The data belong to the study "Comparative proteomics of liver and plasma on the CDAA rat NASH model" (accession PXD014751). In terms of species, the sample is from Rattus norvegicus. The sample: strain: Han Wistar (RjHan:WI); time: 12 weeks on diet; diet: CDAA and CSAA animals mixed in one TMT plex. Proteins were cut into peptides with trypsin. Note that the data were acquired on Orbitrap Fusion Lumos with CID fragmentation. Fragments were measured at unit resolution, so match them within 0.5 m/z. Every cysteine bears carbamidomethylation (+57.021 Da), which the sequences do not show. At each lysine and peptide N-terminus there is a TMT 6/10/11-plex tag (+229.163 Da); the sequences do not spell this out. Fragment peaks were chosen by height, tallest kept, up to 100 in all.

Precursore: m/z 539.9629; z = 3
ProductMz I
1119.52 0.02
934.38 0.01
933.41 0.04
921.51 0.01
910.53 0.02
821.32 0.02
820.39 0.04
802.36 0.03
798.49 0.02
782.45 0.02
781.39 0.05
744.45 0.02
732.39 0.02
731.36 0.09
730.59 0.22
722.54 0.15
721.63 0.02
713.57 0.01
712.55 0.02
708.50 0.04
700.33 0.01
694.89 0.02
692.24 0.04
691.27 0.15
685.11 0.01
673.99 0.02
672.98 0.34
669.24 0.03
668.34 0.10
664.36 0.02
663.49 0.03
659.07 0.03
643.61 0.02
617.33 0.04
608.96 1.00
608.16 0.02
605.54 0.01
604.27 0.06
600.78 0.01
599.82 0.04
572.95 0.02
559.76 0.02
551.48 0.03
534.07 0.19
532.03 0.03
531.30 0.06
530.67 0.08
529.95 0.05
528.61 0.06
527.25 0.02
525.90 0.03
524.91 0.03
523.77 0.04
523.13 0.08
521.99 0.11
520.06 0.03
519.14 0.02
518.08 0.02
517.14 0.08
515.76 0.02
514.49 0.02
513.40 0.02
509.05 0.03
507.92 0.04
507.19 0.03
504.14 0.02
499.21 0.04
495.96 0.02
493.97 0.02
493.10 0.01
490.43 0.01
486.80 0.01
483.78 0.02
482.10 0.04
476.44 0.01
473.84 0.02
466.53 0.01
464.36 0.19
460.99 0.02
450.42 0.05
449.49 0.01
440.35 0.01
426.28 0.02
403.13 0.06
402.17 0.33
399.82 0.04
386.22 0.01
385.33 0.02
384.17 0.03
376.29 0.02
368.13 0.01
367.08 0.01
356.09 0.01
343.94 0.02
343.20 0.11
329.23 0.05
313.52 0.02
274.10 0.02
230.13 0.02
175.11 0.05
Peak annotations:
- y1 +R, 175.11
- y3 +QV, 402.17
- y4 +D, 517.14
- y5 +S, 604.27
- y6 +S, 691.27
- y7 +E, 820.39
- y8 +L, 933.41
- b1 +L, 343.20
- b6 2+, 464.36
- b7 2+ +S, 507.92
- b9 2+ +SD, 608.96
- b10 2+ +Q, 672.98
- b11 2+ +V, 722.54
- y3-H2O, 384.17
- y7-H2O, 802.36
- b4-NH3, 668.34
- b5-NH3, 781.39
- parent-H2O 3+, 534.07
- y3 13C, 403.13
- y4 13C, 518.08
- b4-NH3 13C, 669.24
- y6 13C, 692.24
- b5-NH3 13C, 782.45
- y7 13C, 821.32
- y8 13C, 934.38
Peptide: LRGELESSDQVR
Certainty: 99%
Molecular formula: C64[13C]4H117N20[15N]O24; Calculated monoisotopic mass: 1616.8685 Da; Explained intensity: 59%; Backbone bonds with an ion: 9 of 11; Protein's organism: Rattus norvegicus; Measured neutral mass: 1616.867 Da; Residues the ladder does not order: R2-E4